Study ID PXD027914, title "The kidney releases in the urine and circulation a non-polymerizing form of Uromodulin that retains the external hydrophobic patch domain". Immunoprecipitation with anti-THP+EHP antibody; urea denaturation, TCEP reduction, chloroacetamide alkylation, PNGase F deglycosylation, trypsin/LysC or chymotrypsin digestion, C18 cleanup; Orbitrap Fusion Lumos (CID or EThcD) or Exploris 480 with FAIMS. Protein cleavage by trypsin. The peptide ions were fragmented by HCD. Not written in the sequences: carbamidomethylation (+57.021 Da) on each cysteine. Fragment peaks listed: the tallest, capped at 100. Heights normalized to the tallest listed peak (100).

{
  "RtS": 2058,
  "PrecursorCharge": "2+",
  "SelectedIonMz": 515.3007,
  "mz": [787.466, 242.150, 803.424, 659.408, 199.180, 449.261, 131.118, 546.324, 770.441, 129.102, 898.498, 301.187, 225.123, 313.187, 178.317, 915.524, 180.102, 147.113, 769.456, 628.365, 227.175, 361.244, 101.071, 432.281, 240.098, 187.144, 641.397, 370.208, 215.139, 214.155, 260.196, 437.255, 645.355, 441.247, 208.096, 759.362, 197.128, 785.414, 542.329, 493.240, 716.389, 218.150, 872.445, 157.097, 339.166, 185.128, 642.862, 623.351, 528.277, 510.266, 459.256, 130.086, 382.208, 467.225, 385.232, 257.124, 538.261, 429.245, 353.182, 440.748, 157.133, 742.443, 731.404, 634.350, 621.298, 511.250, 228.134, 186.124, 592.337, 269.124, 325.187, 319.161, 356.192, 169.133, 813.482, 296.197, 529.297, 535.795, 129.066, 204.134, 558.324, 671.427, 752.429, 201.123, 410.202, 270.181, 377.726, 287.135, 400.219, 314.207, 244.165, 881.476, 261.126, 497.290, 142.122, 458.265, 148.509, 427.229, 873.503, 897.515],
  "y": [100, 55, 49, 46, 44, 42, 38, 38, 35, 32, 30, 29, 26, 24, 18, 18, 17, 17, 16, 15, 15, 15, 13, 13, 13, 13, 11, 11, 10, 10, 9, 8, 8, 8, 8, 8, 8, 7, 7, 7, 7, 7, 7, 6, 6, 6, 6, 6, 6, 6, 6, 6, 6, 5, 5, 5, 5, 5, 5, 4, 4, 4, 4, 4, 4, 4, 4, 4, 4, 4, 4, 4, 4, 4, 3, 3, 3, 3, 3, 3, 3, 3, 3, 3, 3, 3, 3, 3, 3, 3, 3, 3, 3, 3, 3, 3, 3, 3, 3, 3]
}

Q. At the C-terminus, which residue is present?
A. It is lysine (K).

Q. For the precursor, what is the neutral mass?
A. Take the m/z, subtract 1.00728, multiply what remains by 2, and you get 1028.587 Da.

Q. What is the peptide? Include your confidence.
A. LISASVGTPGK - confident, 99%

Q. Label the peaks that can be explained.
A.
* 129.102 = y1-H2O
* 130.086 = y1-NH3
* 147.113 = y1
* 186.124 = y2-H2O
* 199.180 = a2
* 204.134 = y2
* 227.175 = b2
* 296.197 = b3-H2O
* 301.187 = y3
* 314.207 = b3
* 441.247 = y5-H2O
* 459.256 = y5
* 558.324 = y6
* 628.365 = b7
* 645.355 = y7
* 716.389 = y8
* 785.414 = y9-H2O
* 803.424 = y9
* 898.498 = y10-H2O

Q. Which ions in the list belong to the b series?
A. b2, b3 and b7.

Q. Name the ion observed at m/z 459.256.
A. The ion y5 gives the peak at m/z 459.256; it corresponds to the last 5 residues (GTPGK), charge 1+.

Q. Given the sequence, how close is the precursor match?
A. The error is +0.2 ppm, given a calculated m/z of 515.3006.